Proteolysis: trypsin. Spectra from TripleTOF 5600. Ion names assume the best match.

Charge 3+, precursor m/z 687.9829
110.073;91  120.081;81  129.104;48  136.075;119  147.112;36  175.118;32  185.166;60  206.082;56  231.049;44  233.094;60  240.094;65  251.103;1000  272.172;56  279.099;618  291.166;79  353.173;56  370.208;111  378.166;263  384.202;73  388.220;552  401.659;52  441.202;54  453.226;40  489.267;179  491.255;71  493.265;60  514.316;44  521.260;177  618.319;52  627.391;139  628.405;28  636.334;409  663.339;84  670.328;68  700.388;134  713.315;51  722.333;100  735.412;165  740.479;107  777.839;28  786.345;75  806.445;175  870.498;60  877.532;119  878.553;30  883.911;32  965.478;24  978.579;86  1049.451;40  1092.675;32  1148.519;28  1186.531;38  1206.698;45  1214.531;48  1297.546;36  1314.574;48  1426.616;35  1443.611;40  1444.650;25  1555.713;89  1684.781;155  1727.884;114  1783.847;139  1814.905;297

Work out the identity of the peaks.
147.112: y(1) +K; 291.166: y(3) +GS; 388.220: y(4) +P; 489.267: y(5) +T; 636.334: y(6) +F; 735.412: y(7) +V; 806.445: y(8) +A; 1214.531: y(9) +C(+305.07); 1443.611: y(11) +QT; 786.345: y(12)++ +Q; 1684.781: y(13) +L; 1783.847: y(14) +V; 279.099: b(2) +DY; 378.166: b(3) +V; 491.255: b(4) +L; 1426.616: b(10); 370.208: y(4)-H2O; 618.319: y(6)-H2O; 1297.546: y(10)-H2O; 713.315: y(11)-H2O++; 777.839: y(12)-NH3++; 883.911: y(14)-NH3++; 251.103: a(2); 120.081: F immonium; 136.075: Y immonium

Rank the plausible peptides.
DYVLQQTC(+305.07)AVFTPGSK
Probability: 0.90

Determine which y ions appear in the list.
y1, y3, y4, y5, y6, y7, y8, y9, y11, y12, y13 and y14.

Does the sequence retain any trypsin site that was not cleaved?
None were missed.